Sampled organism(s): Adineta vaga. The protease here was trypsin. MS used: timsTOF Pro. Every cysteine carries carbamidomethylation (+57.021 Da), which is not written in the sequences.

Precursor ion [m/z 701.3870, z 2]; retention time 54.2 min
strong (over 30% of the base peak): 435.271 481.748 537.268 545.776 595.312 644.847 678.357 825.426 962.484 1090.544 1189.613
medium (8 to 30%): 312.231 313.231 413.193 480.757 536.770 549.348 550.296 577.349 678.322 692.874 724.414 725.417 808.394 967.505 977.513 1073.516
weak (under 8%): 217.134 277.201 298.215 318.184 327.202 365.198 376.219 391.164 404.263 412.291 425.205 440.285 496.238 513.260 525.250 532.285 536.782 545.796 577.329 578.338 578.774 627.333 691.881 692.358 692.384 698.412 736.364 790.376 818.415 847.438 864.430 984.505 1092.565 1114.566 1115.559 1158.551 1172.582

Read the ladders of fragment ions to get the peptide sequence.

With a charge of 2+, the precursor at m/z 701.3870 amounts to 1400.759 Da as a neutral molecule.

y series | from C-terminus | start H2O + H+ (19.018):
y ion 435.271: +416.253 = a gap (residues unknown)
y ion 550.296: +115.025 = D
y ion 678.357: +128.061 = Q
y ion 825.426: +147.069 = F
y ion 962.484: +137.058 = H
y ion 1090.544: +128.060 = Q
y ion 1189.613: +99.069 = V
From the final y ion to the whole peptide (MH+): 212.15 = a gap (could be L/I + V, in either order)

b ions read from the N-terminal end; the starting point is a proton (1.007):
b ion 312.231: +311.224 = a gap (residues unknown)
b ion 440.285: +128.054 = Q
b ion 577.349: +137.064 = H
b ion 724.414: +147.065 = F
b ion 967.505: +243.091 = a gap (could be D + Q, or E + N, or G + W, in either order)
b ion 1114.566: +147.061 = F
Between the last b ion and the whole peptide (MH+ - H2O): 269.19 = a gap (could be L/I + R, in either order)

Partial sequence: [212.15 Da]VQHFQDF[269.19 Da].

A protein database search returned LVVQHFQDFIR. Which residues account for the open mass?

- LV: calculated 212.152, observed 212.15
- IR: calculated 269.185, observed 269.19
Whole peptide: calculated 1400.756 Da, measured 1400.759.

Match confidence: 99%
Fragment ions: 435.271 y3, 550.296 y4, 678.357 y5, 825.426 y6, 962.484 y7, 481.748 y7(2+), 1090.544 y8, 545.776 y8(2+), 1189.613 y9, 595.312 y9(2+), 644.847 y10(2+), 312.231 b3, 440.285 b4, 577.349 b5, 724.414 b6, 967.505 b8, 1114.566 b9, 532.285 y4-H2O, 808.394 y6-NH3, 1073.516 y8-NH3, 536.770 y8-H2O(2+), 537.268 y8-NH3(2+), 1172.582 y9-NH3, 412.291 a4, 549.348 a5, 692.384 parent-H2O(2+), 692.874 parent-NH3(2+), 327.202 internal VVQ, 391.164 internal FQD, 413.193 internal QHF